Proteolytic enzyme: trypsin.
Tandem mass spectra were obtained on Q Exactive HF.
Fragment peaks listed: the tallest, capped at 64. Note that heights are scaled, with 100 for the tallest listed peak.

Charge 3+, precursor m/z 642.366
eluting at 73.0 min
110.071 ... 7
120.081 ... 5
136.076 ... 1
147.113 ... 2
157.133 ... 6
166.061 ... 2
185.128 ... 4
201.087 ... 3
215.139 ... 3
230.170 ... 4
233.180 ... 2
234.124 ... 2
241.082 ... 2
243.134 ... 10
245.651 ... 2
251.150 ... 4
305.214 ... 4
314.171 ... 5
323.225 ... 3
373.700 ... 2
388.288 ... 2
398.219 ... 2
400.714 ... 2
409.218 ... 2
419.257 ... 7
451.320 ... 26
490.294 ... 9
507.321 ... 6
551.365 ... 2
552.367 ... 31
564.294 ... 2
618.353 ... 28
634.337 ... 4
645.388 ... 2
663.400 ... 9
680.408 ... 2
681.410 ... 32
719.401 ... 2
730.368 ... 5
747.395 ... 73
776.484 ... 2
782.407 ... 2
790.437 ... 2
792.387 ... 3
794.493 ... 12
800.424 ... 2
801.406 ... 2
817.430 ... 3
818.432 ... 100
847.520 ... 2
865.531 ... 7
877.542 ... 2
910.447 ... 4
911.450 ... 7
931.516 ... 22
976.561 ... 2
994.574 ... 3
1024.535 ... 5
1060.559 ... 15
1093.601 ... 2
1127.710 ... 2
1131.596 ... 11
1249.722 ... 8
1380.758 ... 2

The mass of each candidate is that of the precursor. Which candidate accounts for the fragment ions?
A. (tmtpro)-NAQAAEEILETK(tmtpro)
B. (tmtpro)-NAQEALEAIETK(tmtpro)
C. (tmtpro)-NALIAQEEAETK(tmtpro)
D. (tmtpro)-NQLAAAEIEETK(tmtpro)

B fits best.

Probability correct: 99%
Peak labels: 451.320 = y1; 552.367 = y2; 681.410 = y3; 794.493 = y4; 865.531 = y5; 994.574 = y6; 419.257 = b1; 490.294 = b2; 618.353 = b3; 747.395 = b4; 818.432 = b5; 931.516 = b6; 1060.559 = b7; 1131.596 = b8; 663.400 = y3-18; 776.484 = y4-18; 847.520 = y5-18; 976.561 = y6-18; 730.368 = b4-17; 800.424 = b5-18; 801.406 = b5-17; 719.401 = a4; 790.437 = a5; 157.133 = int. AL-28; 185.128 = int. AL; 201.087 = int. EA; 215.139 = int. LE-28; 243.134 = int. LE; 314.171 = int. EAL; 305.214 = whole tag